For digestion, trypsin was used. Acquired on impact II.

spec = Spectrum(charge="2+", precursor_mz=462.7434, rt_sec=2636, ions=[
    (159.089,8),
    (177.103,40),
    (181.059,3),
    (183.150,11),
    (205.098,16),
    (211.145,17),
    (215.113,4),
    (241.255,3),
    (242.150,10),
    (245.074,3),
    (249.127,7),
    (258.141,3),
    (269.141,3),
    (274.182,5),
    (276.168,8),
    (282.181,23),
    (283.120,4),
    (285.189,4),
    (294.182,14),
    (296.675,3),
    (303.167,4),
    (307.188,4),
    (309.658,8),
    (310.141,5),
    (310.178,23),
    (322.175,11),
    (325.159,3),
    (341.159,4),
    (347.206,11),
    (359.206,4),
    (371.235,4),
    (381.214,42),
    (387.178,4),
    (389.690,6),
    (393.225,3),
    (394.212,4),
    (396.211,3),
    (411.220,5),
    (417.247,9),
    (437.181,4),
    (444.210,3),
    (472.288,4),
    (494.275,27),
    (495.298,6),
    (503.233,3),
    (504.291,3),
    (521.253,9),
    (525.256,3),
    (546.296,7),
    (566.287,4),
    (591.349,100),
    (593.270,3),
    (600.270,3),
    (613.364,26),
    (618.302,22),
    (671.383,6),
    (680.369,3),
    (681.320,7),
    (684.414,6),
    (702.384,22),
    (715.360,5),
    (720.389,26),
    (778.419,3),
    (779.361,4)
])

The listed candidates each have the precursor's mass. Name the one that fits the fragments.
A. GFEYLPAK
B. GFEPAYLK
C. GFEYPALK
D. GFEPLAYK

Pick D, GFEPLAYK. Ion types: b and y; matched: 3 for A, 3 for B, 3 for C and 5 for D.

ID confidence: 90%
Marked peaks: 177.103 (a2), 183.150 (internal PL-CO), 205.098 (b2), 211.145 (internal PL), 282.181 (internal PLA), 310.178 (y2), 381.214 (y3), 591.349 (y5), 702.384 (y6-H2O), 720.389 (y6)